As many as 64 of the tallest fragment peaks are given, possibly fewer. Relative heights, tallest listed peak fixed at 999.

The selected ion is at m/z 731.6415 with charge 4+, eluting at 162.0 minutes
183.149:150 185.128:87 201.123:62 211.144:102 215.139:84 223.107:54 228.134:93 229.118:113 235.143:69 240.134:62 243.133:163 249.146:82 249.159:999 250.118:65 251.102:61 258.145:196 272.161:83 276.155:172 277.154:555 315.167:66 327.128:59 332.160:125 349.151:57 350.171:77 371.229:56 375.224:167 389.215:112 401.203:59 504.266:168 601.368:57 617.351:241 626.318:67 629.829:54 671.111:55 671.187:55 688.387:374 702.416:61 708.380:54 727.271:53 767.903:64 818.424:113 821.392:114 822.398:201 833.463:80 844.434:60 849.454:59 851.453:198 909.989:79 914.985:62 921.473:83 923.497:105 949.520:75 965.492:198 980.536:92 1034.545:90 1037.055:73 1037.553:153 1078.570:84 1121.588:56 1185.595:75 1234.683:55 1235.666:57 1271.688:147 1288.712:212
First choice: YLVSYVKNETSLHTPILNYALEVEK
ID confidence: 0.99
Modifications: none | Molecular formula: C135H211N31O41 | Monoisotopic mass: 2922.5379 Da | Explained intensity: 72% | Bond coverage: 12 of 24 | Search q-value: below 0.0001 | Taxon: Chlorobaculum tepidum
Assignments:
| m/z | ion |
|---|---|
| 183.149 | int. PI-CO |
| 185.128 | int. AL |
| 201.123 | int. SL |
| 211.144 | int. PI |
| 215.139 | int. LE-CO |
| 223.107 | int. SY-CO |
| 228.134 | int. LN |
| 229.118 | int. EV |
| 243.133 | int. LE |
| 249.159 | a2 |
| 251.102 | int. SY |
| 258.145 | y2-H2O |
| 276.155 | y2 |
| 277.154 | b2 |
| 332.160 | int. VSY-H2O |
| 349.151 | int. NYA |
| 350.171 | int. VSY |
| 375.224 | y3 |
| 504.266 | y4 |
| 617.351 | y5 |
| 626.318 | b5 |
| 688.387 | y6 |
| 767.903 | b13 2+ |
| 818.424 | b14 2+ |
| 851.453 | y7 |
| 914.985 | b16-NH3 2+ |
| 923.497 | b16 2+ |
| 949.520 | b8-H2O |
| 965.492 | y8 |
| 1037.055 | b18 2+ |
| 1037.553 | b18 2+ isotope |
| 1078.570 | y9 |
| 1271.688 | y11-NH3 |
| 1288.712 | y11 |

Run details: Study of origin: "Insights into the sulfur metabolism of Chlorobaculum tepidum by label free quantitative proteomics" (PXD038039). Source organism: Chlorobaculum tepidum TLS. Experimental condition: material: whole cell lysate; time: 40 hours post incubation. The enzyme used for digestion was trypsin. Fragmented by HCD.